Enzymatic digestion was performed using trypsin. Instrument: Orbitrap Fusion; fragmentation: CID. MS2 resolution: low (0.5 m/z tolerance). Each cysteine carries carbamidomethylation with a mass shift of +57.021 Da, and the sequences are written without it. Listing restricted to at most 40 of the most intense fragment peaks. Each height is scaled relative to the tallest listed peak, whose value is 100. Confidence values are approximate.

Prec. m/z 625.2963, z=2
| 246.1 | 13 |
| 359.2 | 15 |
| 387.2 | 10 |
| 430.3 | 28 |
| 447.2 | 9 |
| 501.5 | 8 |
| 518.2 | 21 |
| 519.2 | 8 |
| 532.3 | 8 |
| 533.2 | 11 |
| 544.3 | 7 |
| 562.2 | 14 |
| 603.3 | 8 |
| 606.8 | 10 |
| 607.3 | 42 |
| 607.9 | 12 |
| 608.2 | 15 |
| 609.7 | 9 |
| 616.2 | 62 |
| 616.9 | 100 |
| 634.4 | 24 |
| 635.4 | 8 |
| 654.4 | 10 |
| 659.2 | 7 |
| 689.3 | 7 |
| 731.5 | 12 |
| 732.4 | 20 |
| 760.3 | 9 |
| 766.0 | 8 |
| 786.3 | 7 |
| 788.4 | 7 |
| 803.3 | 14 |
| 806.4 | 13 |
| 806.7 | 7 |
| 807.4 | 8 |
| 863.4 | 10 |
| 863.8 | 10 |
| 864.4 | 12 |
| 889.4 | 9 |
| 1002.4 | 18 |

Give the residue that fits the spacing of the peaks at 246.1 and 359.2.
The difference is 113.1, which corresponds to leucine or isoleucine (L/I), residue mass 113.1.

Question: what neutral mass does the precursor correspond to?
Applying (m/z − 1.00728) × 2 yields 1248.578 Da.

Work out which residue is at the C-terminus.
Residue: arginine (R).

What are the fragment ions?
246.1,y2+
359.2,y3+
430.3,y4+
634.4,y6+
806.4,y8+
863.4,y9+
387.2,b4+
788.4,y8-H2O+
803.3,b9-NH3+
635.4,y6+ M+1

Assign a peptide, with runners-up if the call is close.
TGNNGGDGFALAR
Match probability: 0.99

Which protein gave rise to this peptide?
YjeF N-terminal domain-containing protein (AB1Y20_010145, A0AB34K6C7), residues 18 to 30.

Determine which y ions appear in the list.
y2, y3, y4, y6, y8 and y9.

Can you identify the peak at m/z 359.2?
What appears at m/z 359.2 is y3+, namely the last 3 residues (LAR), charge 1+.